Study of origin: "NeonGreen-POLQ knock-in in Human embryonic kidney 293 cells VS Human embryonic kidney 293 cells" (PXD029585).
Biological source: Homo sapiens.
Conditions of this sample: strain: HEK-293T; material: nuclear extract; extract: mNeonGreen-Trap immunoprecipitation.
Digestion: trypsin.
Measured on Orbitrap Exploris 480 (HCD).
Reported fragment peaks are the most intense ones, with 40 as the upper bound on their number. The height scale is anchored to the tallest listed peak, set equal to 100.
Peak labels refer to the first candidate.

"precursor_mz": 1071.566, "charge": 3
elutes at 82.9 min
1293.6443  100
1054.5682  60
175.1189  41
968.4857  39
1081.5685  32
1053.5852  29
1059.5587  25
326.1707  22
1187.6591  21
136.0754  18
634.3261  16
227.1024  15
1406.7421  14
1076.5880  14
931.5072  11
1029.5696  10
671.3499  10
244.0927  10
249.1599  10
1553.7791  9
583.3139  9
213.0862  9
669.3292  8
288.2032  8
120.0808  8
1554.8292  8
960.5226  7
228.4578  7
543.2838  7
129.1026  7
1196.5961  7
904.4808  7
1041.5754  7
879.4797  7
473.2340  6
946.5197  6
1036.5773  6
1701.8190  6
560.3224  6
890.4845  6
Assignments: 120.0808 immonium F, 136.0754 immonium Y, 175.1189 y(1), 213.0862 PD internal, 227.1024 PE internal, 249.1599 a(2), 326.1707 y(5)-H2O++, 634.3261 b(5), 669.3292 y(5), 931.5072 b(8), 960.5226 b(16)++, 968.4857 y(8), 1059.5587 b(9), 1081.5685 y(9), 1187.6591 b(10), 1196.5961 y(10), 1293.6443 y(11), 1406.7421 y(12), 1553.7791 y(13)
Shortlist:
#1 YLNSRPSIQKPEVFFLPDLPTTPYFSR	0.90
Chemical formula: C152H226N36O41
Theoretical neutral mass: 3211.6706 Da
Matched intensity: 64%
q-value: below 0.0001
Protein match: Aspartate beta-hydroxylase domain-containing protein 2 (ASPHD2, Q6ICH7)
Species: Homo sapiens